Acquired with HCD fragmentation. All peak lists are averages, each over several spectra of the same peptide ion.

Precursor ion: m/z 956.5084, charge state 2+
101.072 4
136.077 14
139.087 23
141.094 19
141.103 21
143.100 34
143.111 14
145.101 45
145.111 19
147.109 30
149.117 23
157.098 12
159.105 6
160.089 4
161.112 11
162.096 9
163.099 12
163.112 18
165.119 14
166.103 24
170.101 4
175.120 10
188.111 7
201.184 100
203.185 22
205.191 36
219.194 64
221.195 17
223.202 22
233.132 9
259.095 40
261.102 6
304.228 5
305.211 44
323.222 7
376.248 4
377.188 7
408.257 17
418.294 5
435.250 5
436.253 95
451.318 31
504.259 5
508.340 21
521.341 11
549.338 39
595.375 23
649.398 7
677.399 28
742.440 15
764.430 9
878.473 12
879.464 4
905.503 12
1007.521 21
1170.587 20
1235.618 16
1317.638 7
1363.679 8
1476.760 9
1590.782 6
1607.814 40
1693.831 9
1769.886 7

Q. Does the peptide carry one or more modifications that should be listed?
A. Yes, as follows: an iTRAQ 8-plex tag on the N-terminus and an iTRAQ 8-plex tag on K11.

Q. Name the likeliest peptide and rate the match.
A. (itraq8)-MLQSNEYFSGK(itraq8) - high, 99%

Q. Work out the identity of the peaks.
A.
m/z 436.253: b1
m/z 305.211: tag ion
m/z 549.338: b2
m/z 451.318: y1
m/z 677.399: b3
m/z 595.375: y3
m/z 1007.521: b6
m/z 508.340: y2
m/z 1170.587: b7
m/z 408.257: a1
m/z 1235.618: y8
m/z 742.440: y4
m/z 136.077: immonium Y
m/z 905.503: y5
m/z 878.473: b5
m/z 521.341: a2
m/z 1476.760: y10
m/z 764.430: b4
m/z 1363.679: y9
m/z 649.398: a3
m/z 1317.638: b8
m/z 101.072: immonium Q
m/z 879.464: b5 isotope

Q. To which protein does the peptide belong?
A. Pyrimidine/purine nucleoside phosphorylase (ppnP, P0C037), residues 1 to 11.